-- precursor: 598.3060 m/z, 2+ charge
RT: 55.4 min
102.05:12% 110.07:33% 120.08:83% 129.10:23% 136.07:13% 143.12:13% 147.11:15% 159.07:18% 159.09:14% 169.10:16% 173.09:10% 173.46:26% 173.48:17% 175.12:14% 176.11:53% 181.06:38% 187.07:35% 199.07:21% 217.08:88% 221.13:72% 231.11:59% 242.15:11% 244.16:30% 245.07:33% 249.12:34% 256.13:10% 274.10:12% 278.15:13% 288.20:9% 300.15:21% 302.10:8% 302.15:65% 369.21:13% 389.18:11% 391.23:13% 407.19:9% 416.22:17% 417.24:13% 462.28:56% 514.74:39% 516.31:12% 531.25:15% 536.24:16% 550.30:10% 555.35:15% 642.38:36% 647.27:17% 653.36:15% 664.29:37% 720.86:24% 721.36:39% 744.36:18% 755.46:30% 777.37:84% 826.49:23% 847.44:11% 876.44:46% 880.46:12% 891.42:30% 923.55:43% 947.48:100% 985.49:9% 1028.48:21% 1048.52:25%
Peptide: FTAVIQEEMK
Certainty: 99%
Alternatives: none
Modifications: none
Formula: C53H86N12O17S
Theoretical neutral mass: 1194.5955 Da
Precursor mass error: +1.7 ppm
Intensity explained: 41%
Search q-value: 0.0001
Order not fixed by the main ion series: none
Assignments: 102.05 E immonium, 120.08 F immonium, 129.10 y1-H2O+, 147.11 y1+, 221.13 a2+, 231.11 b2-H2O+, 249.12 b2+, 278.15 y2+, 302.15 b3-H2O+, 389.18 y3-H2O+, 407.19 y3+, 536.24 y4+, 647.27 y5-NH3+, 664.29 y5+, 777.37 y6+, 876.44 y7+, 947.48 y8+, 1048.52 y9+
Probable co-eluting peptide: DASPAISPLTPK, charge 2, m/z 598.83; its peaks: 187.07 b2+, 244.16 y2+, 274.10 b3+, 555.35 y5+, 642.38 y6+, 755.46 y7+, 826.49 y8+, 923.55 y9+

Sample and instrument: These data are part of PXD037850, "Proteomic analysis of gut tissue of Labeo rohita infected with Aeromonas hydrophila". Derived from Labeo rohita. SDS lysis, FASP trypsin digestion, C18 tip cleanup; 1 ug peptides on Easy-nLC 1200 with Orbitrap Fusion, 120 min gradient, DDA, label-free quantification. Conditions of this sample: material: intestine tissue; treatment: vehicle (PBS injection); time: 48 hours post infection. Proteins were subjected to digestion with trypsin. The fragmentation method was HCD, and the measurements were made on Orbitrap Fusion.